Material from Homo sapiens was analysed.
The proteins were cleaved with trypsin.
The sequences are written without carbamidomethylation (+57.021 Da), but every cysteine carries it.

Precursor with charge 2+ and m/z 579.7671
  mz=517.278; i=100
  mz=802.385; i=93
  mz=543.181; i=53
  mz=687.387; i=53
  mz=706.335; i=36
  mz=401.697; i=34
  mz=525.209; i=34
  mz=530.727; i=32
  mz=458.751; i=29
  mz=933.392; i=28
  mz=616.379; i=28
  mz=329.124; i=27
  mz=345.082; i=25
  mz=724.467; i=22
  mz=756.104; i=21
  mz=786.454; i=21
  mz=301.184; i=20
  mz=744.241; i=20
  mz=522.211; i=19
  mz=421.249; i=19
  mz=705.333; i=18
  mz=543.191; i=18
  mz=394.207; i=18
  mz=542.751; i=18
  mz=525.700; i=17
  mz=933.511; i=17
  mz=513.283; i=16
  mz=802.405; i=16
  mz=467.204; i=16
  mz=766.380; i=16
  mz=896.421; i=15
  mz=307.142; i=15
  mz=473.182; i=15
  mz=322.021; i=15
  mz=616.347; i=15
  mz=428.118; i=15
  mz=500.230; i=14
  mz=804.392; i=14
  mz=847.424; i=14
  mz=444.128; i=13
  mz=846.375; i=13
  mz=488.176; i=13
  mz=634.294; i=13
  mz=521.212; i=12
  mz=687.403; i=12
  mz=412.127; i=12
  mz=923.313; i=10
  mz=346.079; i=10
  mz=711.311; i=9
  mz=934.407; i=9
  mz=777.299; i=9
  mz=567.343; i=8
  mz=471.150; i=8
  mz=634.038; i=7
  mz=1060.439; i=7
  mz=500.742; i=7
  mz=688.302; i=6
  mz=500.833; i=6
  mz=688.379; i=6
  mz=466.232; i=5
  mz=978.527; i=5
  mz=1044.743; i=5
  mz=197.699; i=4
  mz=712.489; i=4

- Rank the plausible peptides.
  Y[+79.9663]EVAVPLCK
Confidence: almost certain

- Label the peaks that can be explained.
  y2 = 307.142; a2 = 345.082; y4 = 517.278; b4 = 543.181; y5 = 616.347; y6 = 687.387; y7 = 786.454

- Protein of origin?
  Kinesin light chain 1 (KLC1, Q07866), residues 229 to 237; it is shared, with other genes numbering 2.

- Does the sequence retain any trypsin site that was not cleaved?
  None present.

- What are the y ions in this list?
  y2, y4, y5, y6 and y7.